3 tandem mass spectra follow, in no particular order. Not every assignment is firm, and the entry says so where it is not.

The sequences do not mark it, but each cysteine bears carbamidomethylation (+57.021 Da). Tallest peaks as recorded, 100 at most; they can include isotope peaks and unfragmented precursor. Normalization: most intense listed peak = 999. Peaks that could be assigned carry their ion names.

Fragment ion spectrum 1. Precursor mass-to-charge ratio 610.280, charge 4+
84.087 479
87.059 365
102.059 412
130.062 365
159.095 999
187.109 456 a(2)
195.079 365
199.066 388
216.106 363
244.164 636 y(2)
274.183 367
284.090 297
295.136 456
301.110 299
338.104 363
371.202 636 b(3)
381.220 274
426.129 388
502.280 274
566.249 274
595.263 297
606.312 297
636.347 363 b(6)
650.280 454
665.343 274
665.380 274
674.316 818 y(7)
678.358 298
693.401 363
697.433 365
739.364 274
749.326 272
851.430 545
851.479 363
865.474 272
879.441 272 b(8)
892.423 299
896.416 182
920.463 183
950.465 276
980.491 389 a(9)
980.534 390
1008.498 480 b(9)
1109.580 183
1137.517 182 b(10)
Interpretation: DVRPPAGWEEPGASNNSGDNGSPK
Certainty: probable

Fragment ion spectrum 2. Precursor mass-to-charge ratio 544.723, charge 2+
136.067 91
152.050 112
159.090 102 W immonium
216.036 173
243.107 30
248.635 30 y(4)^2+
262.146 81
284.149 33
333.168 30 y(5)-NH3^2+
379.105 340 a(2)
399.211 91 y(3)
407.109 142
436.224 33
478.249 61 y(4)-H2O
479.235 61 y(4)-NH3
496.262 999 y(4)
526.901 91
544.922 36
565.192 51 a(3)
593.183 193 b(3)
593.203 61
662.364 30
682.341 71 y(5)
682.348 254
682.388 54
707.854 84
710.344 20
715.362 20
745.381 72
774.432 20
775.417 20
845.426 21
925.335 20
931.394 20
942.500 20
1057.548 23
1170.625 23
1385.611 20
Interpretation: Y(ph)YWPHSR
Certainty: possible
Next best: YY(ph)WPHSR - unlikely
The peaks do not settle the modification site.

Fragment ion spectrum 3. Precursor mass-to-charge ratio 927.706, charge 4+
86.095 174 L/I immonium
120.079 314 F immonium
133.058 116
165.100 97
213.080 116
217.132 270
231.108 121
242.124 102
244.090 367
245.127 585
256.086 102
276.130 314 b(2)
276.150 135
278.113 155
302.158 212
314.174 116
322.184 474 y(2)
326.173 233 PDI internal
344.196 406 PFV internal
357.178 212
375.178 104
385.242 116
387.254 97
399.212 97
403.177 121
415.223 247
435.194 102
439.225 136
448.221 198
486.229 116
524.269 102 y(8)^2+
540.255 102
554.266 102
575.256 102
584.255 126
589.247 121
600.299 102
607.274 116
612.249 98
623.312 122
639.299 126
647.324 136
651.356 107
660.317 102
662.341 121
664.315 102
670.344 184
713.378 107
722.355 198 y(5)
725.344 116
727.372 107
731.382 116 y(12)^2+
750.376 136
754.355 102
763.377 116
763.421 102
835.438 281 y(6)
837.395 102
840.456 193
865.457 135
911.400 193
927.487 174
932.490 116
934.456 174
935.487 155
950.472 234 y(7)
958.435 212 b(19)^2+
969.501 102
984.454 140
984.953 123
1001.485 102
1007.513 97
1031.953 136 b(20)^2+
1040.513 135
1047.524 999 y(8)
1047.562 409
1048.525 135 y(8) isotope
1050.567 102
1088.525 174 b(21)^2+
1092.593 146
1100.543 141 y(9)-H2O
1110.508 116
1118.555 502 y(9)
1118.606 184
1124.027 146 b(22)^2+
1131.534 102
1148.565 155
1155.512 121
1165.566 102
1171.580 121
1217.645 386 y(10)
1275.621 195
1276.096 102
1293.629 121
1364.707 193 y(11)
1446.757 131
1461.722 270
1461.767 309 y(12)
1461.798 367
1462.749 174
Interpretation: FQADTGIDIDMHIDAASGGFLAPFVAPDIVWDFR
Certainty: probable

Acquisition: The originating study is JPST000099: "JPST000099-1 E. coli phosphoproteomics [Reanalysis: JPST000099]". The sample derives from Escherichia coli. Digested with trypsin. The instrument used was TripleTOF 5600.